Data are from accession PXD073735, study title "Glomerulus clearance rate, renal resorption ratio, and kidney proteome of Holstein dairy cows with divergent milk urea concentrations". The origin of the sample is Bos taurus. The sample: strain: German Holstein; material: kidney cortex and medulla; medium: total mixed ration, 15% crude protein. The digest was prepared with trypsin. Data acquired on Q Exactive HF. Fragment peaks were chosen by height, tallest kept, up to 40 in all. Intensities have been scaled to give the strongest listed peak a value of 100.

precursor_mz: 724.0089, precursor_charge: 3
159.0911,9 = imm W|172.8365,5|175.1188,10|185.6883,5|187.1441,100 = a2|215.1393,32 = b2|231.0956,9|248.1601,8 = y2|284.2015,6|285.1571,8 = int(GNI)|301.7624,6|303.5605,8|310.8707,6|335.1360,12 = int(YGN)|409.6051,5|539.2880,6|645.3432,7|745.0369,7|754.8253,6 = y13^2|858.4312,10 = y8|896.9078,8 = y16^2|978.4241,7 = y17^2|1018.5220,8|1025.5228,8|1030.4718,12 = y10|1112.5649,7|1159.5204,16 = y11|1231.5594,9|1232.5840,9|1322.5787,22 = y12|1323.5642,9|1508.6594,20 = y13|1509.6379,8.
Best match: TLYGNIWYEGDSASHEVTK (90%)
Modified residues: none
Elemental formula: C97H140N24O33
Calculated mass: 2169.0015 Da
Intensity explained: 67%
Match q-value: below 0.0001
Neutral mass: 2169.005 Da
Residues whose order the peaks leave open: T1-L2, G4-I6, G10-D11, S12-V17, T18-K19